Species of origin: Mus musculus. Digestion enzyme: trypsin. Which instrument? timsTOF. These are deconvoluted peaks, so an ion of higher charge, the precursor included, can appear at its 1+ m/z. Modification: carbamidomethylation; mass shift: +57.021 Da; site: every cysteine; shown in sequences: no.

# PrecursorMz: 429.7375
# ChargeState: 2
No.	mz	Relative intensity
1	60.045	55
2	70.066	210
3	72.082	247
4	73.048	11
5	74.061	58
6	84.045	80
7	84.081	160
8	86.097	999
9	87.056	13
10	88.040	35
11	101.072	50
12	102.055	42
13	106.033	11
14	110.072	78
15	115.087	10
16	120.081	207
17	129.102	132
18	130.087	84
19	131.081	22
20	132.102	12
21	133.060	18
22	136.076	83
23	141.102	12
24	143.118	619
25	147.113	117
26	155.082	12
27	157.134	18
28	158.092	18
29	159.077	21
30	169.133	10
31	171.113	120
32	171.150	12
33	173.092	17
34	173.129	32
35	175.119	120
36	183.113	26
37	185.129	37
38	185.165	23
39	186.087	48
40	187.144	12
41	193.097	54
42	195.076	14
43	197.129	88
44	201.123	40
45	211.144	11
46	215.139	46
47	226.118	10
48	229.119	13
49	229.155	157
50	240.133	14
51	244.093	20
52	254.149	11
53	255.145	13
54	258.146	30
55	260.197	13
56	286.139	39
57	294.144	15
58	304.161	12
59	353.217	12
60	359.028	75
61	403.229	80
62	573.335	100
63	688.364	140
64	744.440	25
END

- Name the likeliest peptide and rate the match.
  - GLDGIVER (0.95)

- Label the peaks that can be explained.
  * 175.119 = y1
* 304.161 = y2
* 403.229 = y3
* 573.335 = y5
* 688.364 = y6
* 171.113 = b2
* 286.139 = b3
* 158.092 = y1-NH3
* 143.118 = a2
* 258.146 = a3
* 201.123 = internal-LD-CO
* 229.119 = internal-LD
* 72.082 = imm(V)
* 84.045 = imm(E-H2O)
* 86.097 = imm(L/I)
* 88.040 = imm(D)
* 102.055 = imm(E)

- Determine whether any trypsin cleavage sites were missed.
  No missed sites.